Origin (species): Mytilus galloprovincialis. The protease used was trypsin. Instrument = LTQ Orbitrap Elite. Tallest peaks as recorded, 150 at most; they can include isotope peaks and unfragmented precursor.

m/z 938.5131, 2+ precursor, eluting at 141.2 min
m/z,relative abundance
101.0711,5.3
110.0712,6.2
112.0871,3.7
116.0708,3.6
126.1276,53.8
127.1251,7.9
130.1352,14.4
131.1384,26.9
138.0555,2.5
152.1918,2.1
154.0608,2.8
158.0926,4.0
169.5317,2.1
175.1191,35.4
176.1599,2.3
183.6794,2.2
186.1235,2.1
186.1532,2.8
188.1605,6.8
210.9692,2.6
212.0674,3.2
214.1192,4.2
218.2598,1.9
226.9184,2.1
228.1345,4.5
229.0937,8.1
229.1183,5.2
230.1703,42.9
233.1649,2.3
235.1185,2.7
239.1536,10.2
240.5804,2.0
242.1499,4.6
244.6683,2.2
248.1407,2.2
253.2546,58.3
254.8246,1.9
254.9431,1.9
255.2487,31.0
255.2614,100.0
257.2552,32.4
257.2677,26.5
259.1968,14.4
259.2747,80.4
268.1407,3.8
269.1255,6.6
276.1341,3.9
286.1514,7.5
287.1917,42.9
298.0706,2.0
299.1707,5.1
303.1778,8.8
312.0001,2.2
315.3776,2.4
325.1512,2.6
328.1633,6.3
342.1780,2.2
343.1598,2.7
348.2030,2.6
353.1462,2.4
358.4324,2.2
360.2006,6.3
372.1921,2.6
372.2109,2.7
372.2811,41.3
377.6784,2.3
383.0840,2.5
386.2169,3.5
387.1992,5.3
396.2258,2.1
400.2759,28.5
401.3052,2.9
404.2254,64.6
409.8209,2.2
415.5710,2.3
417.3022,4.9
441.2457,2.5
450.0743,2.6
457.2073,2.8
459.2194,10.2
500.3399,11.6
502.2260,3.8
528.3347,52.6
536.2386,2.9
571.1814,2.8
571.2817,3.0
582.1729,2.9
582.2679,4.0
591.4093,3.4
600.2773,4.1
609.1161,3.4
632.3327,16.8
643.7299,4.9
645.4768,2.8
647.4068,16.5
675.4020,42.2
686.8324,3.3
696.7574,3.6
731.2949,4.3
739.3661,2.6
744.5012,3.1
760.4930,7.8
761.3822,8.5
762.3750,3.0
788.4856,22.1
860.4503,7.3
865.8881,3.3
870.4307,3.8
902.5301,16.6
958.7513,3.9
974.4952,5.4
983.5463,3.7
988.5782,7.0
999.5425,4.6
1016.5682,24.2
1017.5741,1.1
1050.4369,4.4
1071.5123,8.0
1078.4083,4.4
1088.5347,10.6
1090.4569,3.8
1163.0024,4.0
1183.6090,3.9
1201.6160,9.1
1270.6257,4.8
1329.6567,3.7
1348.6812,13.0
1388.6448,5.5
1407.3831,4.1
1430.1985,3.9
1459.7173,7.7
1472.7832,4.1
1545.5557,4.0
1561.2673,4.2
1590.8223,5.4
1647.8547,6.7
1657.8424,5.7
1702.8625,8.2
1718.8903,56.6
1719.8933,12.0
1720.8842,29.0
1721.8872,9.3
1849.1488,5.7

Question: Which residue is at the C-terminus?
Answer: Arginine, written R.

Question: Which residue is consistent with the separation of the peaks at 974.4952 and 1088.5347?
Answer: The step is 114.0395; asparagine (N) has residue mass 114.0429 and matches it.

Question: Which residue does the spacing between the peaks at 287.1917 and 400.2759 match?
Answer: A gap of 113.0842 fits leucine or isoleucine (L/I), residue mass 113.0841.

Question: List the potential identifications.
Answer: (tmt)-GIQFLNNVELDTQR
Confidence: high, 99%

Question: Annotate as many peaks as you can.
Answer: 175.1191 is y1, 303.1778 is y2, 404.2254 is y3, 632.3327 is y5, 761.3822 is y6, 860.4503 is y7, 974.4952 is y8, 1088.5347 is y9, 1201.6160 is y10, 1348.6812 is y11, 287.1917 is b1, 400.2759 is b2, 528.3347 is b3, 675.4020 is b4, 788.4856 is b5, 902.5301 is b6, 1016.5682 is b7, 1472.7832 is b11, 158.0926 is y1-NH3, 286.1514 is y2-NH3, 386.2169 is y3-H2O, 387.1992 is y3-NH3, 502.2260 is y4-NH3, 1071.5123 is y9-NH3, 1183.6090 is y10-H2O, 1459.7173 is y12-NH3, 999.5425 is b7-NH3, 259.1968 is a1, 372.2811 is a2, 500.3399 is a3, 647.4068 is a4, 760.4930 is a5, 988.5782 is a7, 186.1235 is internal-NV-CO, 214.1192 is internal-NV, 228.1345 is internal-LN, 229.0937 is internal-NN, 229.1183 is internal-VE, 242.1499 is internal-IQ, 248.1407 is internal-QF-CO, 276.1341 is internal-QF, 325.1512 is internal-NVE-H2O, 328.1633 is internal-NNV, 342.1780 is internal-LNN, 343.1598 is internal-NVE, 441.2457 is internal-LNNV, 457.2073 is internal-NNVE, 101.0711 is imm Q, 112.0871 is imm R-NH3, 230.1703 is tag ion, 126.1276 is reporter, 127.1251 is reporter, 130.1352 is reporter, 131.1384 is reporter, 1017.5741 is b7 iso1